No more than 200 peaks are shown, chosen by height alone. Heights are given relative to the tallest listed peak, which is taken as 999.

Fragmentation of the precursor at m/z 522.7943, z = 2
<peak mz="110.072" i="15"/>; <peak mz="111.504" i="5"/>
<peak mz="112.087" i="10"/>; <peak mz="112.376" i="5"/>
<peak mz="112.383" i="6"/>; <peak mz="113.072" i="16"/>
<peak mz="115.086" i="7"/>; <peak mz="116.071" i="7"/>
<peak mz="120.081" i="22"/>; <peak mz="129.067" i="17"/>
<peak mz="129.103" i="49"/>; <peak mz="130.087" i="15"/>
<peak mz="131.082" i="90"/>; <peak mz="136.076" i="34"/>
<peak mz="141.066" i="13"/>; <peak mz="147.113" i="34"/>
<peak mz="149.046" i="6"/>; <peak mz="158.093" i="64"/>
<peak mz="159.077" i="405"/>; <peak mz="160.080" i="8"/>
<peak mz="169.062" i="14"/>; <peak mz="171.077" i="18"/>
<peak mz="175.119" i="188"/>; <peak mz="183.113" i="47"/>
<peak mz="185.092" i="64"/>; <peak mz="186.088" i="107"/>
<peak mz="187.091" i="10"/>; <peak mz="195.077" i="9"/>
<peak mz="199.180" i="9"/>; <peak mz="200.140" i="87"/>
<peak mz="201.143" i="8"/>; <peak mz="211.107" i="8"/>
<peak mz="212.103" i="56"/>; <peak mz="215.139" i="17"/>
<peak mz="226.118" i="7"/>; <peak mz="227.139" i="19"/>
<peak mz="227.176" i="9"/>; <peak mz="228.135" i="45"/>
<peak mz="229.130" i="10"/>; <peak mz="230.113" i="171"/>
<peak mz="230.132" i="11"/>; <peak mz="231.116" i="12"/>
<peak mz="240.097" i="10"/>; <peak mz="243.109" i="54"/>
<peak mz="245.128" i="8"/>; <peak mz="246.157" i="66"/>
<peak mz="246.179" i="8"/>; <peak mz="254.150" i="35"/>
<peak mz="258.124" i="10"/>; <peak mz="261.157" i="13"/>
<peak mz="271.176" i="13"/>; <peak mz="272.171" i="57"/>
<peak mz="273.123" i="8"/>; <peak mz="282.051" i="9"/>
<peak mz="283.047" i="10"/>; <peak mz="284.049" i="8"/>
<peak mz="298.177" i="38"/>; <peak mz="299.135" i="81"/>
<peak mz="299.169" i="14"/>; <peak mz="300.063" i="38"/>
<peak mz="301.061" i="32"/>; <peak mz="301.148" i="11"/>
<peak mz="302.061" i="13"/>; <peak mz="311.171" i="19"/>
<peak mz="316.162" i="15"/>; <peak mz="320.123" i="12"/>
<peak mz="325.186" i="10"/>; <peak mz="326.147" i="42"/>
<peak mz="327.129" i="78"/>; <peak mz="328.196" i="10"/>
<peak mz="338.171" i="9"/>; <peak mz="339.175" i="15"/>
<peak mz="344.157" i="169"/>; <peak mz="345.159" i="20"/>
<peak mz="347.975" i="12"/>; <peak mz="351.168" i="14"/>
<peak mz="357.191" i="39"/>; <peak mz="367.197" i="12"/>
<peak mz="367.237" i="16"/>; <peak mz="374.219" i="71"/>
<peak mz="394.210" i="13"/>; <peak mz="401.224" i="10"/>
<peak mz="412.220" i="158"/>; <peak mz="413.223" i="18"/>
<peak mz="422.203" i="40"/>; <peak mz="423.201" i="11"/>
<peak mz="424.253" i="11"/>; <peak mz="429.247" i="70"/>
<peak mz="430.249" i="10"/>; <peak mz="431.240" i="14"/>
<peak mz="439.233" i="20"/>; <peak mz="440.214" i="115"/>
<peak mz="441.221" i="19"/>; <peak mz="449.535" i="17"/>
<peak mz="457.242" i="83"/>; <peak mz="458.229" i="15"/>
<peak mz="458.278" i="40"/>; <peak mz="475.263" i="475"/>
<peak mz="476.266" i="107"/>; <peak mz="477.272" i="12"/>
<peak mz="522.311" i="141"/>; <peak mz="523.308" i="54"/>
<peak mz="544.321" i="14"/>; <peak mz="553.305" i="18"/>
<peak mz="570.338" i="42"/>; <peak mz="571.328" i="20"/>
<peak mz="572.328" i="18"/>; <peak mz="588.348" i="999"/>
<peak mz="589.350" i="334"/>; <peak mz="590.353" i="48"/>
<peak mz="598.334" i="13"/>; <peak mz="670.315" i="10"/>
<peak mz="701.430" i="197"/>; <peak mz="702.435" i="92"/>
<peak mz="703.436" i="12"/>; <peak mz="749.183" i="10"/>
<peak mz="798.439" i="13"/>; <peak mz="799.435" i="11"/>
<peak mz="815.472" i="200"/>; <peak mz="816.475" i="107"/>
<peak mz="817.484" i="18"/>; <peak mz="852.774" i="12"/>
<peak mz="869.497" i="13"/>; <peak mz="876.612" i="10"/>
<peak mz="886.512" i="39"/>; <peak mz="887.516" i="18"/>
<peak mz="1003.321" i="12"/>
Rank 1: TGANIITQAR
Match probability: 0.99
Modified residues: none
Elemental formula: C43H77N15O15
Theoretical neutral mass: 1043.5724 Da
Precursor error: +1.6 ppm
Backbone bonds with an ion: 8 of 9
Protein match: DNA polymerase epsilon catalytic subunit A (POLE, Q07864)
Residues: 838-847
Taxon: Homo sapiens
Neutral mass: 1043.574 Da
Explained peaks: 175.119 [y1]; 246.157 [y2]; 374.219 [y3]; 475.263 [y4]; 588.348 [y5]; 701.430 [y6]; 815.472 [y7]; 886.512 [y8]; 159.077 [b2]; 230.113 [b3]; 344.157 [b4]; 457.242 [b5]; 158.093 [y1-NH3]; 229.130 [y2-NH3]; 357.191 [y3-NH3]; 570.338 [y5-H2O]; 141.066 [b2-H2O]; 212.103 [b3-H2O]; 326.147 [b4-H2O]; 327.129 [b4-NH3]; 439.233 [b5-H2O]; 440.214 [b5-NH3]; 553.305 [b6-NH3]; 131.082 [a2]; 316.162 [a4]; 429.247 [a5]; 129.067 [int GA]; 186.088 [int AN]; 199.180 [int II-CO]; 200.140 [int NI-CO]; 215.139 [int IT]; 227.176 [int II]; 228.135 [int NI]; 243.109 [int GAN]; 299.169 [int ANI]; 112.087 [R-NH3 immonium]; 160.080 [b2 isotope]; 187.091 [int AN isotope]; 201.143 [int NI-CO isotope]; 231.116 [b3 isotope]; 345.159 [b4 isotope]; 430.249 [a5 isotope]; 441.221 [b5-NH3 isotope]; 476.266 [y4 isotope]; 477.272 [y4 2nd isotope]; 589.350 [y5 isotope]; 590.353 [y5 2nd isotope]; 702.435 [y6 isotope]; 703.436 [y6 2nd isotope]; 816.475 [y7 isotope]; 817.484 [y7 2nd isotope]; 887.516 [y8 isotope]

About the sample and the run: The analysed material came from Homo sapiens. Fragmentation was done with HCD.